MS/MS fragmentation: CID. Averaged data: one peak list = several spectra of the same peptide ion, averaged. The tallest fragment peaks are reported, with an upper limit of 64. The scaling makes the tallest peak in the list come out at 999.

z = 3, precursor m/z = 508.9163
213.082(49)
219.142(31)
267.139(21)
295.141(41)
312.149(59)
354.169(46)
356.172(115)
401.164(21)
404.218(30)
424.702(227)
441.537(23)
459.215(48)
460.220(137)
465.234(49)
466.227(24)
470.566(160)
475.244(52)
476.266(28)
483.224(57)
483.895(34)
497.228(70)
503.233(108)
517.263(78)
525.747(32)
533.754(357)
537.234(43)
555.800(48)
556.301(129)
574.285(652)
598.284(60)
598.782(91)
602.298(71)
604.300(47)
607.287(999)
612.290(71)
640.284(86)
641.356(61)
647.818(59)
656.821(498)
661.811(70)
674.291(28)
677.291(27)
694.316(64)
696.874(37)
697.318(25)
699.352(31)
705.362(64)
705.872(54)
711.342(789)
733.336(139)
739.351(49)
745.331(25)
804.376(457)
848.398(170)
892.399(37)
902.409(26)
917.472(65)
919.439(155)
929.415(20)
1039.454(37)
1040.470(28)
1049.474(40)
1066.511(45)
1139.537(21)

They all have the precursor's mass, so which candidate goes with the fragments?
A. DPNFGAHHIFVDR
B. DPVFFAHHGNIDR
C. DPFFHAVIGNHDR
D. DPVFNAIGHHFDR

Option B.

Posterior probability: 99%
Explained peaks: 607.287 -> y10++, 711.342 -> y6, 574.285 -> y5, 656.821 -> y11++, 533.754 -> y9++, 424.702 -> y7++, 848.398 -> y7, 470.566 -> y12+++, 919.439 -> y8, 460.220 -> y8++, 356.172 -> y6++, 503.233 -> precursor-NH3+++, 598.782 -> y10-NH3++, 517.263 -> y4, 694.316 -> y6-NH3, 598.284 -> y10-H2O++, 647.818 -> y11-H2O++, 312.149 -> b3, 213.082 -> b2, 459.215 -> b4, 1066.511 -> y9, 295.141 -> int FF, 1049.474 -> y9-NH3, 699.352 -> int PVFFAH, 902.409 -> y8-NH3